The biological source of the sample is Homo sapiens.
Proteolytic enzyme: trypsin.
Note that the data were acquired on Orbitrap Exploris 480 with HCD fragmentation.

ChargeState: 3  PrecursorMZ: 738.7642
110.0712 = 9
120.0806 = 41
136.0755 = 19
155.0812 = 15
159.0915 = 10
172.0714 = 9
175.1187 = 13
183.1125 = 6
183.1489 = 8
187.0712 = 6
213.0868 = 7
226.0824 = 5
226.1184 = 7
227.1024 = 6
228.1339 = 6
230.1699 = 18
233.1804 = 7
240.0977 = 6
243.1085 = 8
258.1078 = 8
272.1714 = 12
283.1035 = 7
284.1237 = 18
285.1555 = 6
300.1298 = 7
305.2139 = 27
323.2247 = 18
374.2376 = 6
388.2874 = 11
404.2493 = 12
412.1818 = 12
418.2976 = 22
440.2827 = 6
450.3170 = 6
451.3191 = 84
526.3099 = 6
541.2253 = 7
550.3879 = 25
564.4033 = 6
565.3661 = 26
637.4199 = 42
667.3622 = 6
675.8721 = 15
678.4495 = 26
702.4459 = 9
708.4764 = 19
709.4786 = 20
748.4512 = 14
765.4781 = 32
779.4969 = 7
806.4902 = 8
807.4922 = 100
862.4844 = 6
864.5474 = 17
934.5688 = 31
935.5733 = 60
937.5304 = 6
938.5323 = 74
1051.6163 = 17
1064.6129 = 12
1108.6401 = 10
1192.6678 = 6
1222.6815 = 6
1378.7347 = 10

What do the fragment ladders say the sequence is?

The neutral mass calculated from the precursor m/z 738.7642 and charge 3+ is 2213.271 Da.

Stepping through the y ions from the C-terminus, beginning from water plus a proton (19.018):
y1 451.3191: +432.3013 = K(+304.21)
y2 550.3879: +99.0688 = V
y3 637.4199: +87.0320 = S
y4 765.4781: +128.0582 = Q
y5 864.5474: +99.0693 = V
MH+ exceeds the last y ion by 1349.73, corresponding to residues left unassigned

From a start of one proton (1.007), the b ions read from the N-terminal end:
b1 418.2976: +417.2903 = L/I with the terminal +304.21
b2 565.3661: +147.0685 = F
b3 678.4495: +113.0834 = L/I
b4 807.4922: +129.0427 = E
b5 938.5323: +131.0401 = M
b6 1051.6163: +113.0840 = L/I
b7 1108.6401: +57.0238 = G
b8 1222.6815: +114.0414 = N

Across the two ladders, b 1222.6815 to the complement of y 864.5474: 128.06 = Q

Record: peptide [+304.2071]-LFLEMIGNQVQSVK[+304.2071], matched; mass 2213.274 Da, calculated. The mass differences alone cannot distinguish L from I.

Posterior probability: 99%
Identified fragments: Imm-F 120.0806, int GN 172.0714, int QV 228.1339, int NQ 243.1085, int IGN 285.1555, int GNQ 300.1298, intact tag 305.2139, y(4)-H2O²⁺ 374.2376, b(1) 418.2976, y(1) 451.3191, y(2) 550.3879, b(2) 565.3661, y(3) 637.4199, b(3) 678.4495, y(4)-NH3 748.4512, y(4) 765.4781, a(4) 779.4969, b(4) 807.4922, y(5) 864.5474, b(5) 938.5323, b(6) 1051.6163, b(7) 1108.6401, b(8) 1222.6815